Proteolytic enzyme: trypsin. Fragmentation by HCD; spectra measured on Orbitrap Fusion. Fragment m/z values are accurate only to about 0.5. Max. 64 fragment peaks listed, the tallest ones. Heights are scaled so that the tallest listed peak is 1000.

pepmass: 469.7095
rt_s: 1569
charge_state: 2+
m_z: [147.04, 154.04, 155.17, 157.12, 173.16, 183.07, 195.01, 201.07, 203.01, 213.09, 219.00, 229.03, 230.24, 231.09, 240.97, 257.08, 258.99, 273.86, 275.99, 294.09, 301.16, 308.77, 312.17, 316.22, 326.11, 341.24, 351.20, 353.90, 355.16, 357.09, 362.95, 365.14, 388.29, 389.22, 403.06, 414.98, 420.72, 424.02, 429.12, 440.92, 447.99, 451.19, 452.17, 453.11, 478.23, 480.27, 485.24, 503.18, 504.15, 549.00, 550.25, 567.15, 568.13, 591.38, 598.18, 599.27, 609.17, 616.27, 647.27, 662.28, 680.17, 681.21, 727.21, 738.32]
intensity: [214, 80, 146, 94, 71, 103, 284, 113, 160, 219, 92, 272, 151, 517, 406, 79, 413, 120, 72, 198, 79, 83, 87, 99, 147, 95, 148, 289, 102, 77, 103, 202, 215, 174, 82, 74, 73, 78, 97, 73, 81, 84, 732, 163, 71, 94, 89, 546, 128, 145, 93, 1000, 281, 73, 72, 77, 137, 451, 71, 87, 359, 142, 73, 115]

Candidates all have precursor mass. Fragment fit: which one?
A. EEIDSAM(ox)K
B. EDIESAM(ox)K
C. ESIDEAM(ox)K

A - EEIDSAM(ox)K. Count of matched b and y ions: 7 for A, 4 for B and 4 for C.

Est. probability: 99%
Ion assignments:
147.04	y1
231.09	a2
240.97	b2-H2O
258.99	b2
275.99	y2-H2O
294.09	y2
365.14	y3
452.17	y4
453.11	y4 M+1
567.15	y5
568.13	y5 M+1
662.28	y6-H2O
680.17	y6
681.21	y6 M+1